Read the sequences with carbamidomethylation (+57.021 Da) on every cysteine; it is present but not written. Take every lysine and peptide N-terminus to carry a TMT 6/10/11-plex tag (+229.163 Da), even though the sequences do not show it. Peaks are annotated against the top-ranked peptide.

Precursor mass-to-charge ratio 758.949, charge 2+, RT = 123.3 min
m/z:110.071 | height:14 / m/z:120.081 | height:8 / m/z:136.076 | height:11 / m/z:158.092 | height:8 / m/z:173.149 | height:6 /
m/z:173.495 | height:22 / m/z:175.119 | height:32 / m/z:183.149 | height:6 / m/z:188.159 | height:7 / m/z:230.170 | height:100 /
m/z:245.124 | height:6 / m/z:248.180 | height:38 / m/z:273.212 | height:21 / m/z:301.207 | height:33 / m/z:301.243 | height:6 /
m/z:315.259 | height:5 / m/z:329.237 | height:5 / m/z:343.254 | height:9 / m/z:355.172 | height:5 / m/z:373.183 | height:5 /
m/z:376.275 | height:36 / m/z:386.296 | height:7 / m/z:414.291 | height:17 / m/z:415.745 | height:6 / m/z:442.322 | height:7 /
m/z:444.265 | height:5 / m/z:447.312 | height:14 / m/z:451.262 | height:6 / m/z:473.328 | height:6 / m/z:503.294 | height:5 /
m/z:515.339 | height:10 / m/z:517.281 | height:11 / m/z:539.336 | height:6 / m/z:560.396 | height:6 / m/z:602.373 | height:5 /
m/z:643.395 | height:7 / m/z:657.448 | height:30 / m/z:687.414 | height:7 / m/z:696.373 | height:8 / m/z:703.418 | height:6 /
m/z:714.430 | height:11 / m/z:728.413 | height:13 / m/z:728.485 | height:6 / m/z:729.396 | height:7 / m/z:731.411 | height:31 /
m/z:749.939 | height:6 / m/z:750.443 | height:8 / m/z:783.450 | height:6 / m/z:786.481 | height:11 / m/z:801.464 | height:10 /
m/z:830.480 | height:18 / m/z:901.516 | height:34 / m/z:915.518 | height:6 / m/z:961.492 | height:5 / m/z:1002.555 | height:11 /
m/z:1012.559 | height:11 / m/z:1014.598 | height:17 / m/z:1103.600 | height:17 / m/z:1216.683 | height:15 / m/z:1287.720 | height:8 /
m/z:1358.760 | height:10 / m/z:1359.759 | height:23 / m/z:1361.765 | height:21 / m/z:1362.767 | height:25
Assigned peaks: y1 (175.119), y4 (503.294), y6 (687.414), y7 (786.481), y8 (915.518), y9 (1002.555), y10 (1103.600), y11 (1216.683), b1 (301.207), b2 (414.291), b3 (515.339), b4 (602.373), b5 (731.411), b6 (830.480), b7 (901.516), b8 (1014.598), y1-NH3 (158.092), y2-NH3 (245.124), y3-NH3 (373.183), a1 (273.212), a2 (386.296), a5 (703.418), prec-H2O^2+ (749.939), whole tag (230.170), prec-H2O^2+ isotope (750.443)
Candidate: ALTSEVALLQSR (99%)
PTMs: only the fixed ones | Matched intensity: 50% | Bonds covered: 9 of 11 | Order not fixed by the main ion series: L9-S11

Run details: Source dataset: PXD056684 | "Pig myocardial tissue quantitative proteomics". Taxon: Sus scrofa domesticus. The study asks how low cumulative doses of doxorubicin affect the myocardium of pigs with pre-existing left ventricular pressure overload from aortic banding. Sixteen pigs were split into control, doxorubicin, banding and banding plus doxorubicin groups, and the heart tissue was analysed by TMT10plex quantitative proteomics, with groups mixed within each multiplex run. The sample: strain: Large White; material: myocardial tissue. The digestion used trypsin. Peptides were fragmented with HCD and the spectra were recorded on Orbitrap Fusion.